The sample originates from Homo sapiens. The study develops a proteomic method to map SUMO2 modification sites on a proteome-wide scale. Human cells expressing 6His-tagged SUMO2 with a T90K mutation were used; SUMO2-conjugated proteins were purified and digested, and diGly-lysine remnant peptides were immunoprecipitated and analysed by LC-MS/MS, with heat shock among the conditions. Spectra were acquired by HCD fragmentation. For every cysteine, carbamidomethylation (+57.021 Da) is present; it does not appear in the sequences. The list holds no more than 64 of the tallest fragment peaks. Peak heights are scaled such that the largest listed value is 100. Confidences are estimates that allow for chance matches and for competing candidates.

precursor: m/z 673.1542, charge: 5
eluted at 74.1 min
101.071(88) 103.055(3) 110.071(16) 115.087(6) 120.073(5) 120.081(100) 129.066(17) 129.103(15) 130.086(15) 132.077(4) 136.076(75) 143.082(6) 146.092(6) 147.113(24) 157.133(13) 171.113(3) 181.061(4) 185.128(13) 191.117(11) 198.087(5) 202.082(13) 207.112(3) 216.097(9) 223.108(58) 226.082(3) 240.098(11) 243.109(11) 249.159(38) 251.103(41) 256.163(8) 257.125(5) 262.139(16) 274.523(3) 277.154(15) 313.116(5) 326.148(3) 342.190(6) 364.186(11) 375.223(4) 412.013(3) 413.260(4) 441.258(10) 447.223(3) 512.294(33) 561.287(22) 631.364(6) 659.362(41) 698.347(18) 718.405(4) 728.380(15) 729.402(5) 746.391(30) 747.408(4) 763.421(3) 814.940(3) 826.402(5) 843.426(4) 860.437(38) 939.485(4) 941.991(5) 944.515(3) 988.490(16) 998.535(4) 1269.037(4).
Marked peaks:
ion	m/z
a2	101.071
immonium H	110.071
int AA-CO	115.087
immonium F	120.081
b2	129.066
y1-H2O	129.103
y1-NH3	130.086
immonium Y	136.076
int AA	143.082
y1	147.113
int IA-CO	157.133
int VA	171.113
int IA	185.128
int QS-H2O	198.087
int SN	202.082
int QS	216.097
int SY-CO	223.108
int NQ	243.109
int YI-CO	249.159
int SY	251.103
int IAA	256.163
int QQ	257.125
y2	262.139
int YI	277.154
b4	342.190
int SYI	364.186
y3	375.223
a5	413.260
b5	441.258
b6	512.294
y5	561.287
a7	631.364
b7	659.362
y6	698.347
b8-H2O	728.380
b8	746.391
y7	826.402
b9-NH3	843.426
b9	860.437
y8	939.485
b10	988.490
y18++	998.535
What it could be:
1. GAGRVAFSNQQSYIAAISARFVQLQHGEIDK | 99%
Mods: none | Molecular formula: C148H233N45O45 | Error: +0.6 ppm | Backbone bonds with an ion: 16 of 30 | Protein: Cytoplasmic polyadenylation element-binding protein 4 (CPEB4, Q17RY0) | Position in protein: 623-653 | Taxon: Homo sapiens | Order taken from the database: G1-A2, G3-R4, Q11-Y13, I14-Q23, G27-E28